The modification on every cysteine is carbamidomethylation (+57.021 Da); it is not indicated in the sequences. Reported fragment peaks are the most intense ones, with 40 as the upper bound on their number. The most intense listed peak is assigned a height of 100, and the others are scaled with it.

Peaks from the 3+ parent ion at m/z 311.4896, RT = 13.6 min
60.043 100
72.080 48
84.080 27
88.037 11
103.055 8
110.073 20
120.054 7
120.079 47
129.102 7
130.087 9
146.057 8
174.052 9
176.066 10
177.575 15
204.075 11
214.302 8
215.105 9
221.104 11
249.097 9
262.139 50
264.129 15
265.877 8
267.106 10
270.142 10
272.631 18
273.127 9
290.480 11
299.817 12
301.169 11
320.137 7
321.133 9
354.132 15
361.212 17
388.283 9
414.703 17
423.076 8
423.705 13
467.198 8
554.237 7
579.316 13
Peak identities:
mz,ion
262.139,y2
361.212,y3
579.316,y5
177.575,b3²⁺
129.102,y1-H2O
130.087,y1-NH3
414.703,y7-NH3²⁺
554.237,b5-H2O
60.043,a1
215.105,internal VD
249.097,internal EH-H2O
267.106,internal EH
72.080,V immonium
84.080,K-NH3 immonium
110.073,H immonium
120.079,F immonium
Top candidate: SEHAFVDK - good
Chemical formula: C41H61N11O14; Mass error: +7.5 ppm; Backbone bonds with an ion: 3 of 7; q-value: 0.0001; Protein: B(O/a)3-type cytochrome-c oxidase subunit 1 (cbaA, I3R353); Organism: Haloferax mediterranei; Observed mass: 931.447 Da; Order taken from the database: S1-H3, A4-F5, D7-K8

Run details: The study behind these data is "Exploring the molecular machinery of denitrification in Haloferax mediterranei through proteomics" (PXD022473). The sample was sourced from Haloferax mediterranei ATCC 33500. Conditions of this sample: strain: R-4 (ATCC 33500); material: membrane fraction (detergent micelles); genotype: wild type; treatment: anaerobic with 50 mM nitrate (denitrifying); time: 6 days anaerobic incubation; medium: 20% salt water with 0.5% yeast extract; extract: Triton X-100 solubilised membrane proteins; method: reversed-phase peptide LC, positive ESI QTOF, Auto MS/MS. Digestion of the proteins employed trypsin. Peptide fragmentation: CID.